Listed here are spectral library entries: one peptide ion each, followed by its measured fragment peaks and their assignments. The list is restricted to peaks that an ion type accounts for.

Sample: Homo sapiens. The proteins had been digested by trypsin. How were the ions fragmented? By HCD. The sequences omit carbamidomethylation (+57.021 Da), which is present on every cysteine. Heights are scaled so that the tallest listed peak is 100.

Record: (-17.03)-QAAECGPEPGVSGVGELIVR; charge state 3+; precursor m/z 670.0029
102.056  22 [imm. E]
133.044  11 [imm. C(cam)]
155.083  30 [a2]
158.093  48 [y1-NH3]
175.120  22 [y1]
226.120  15 [a3]
254.116  15 [b3]
254.151  14 [int. PGV]
274.189  12 [y2]
284.126  15 [int. GPE]
383.158  26 [b4]
387.274  14 [y3]
444.158  14 [int. ECGP]
500.359  19 [y4]
591.849  37 [y12^2]
629.404  12 [y5]
686.423  100 [y6]
733.399  15 [y15^2]
785.490  14 [y7]
842.514  26 [y8]
929.547  55 [y9]
1085.642  8 [y11]
1182.694  15 [y12]
Probability: 99%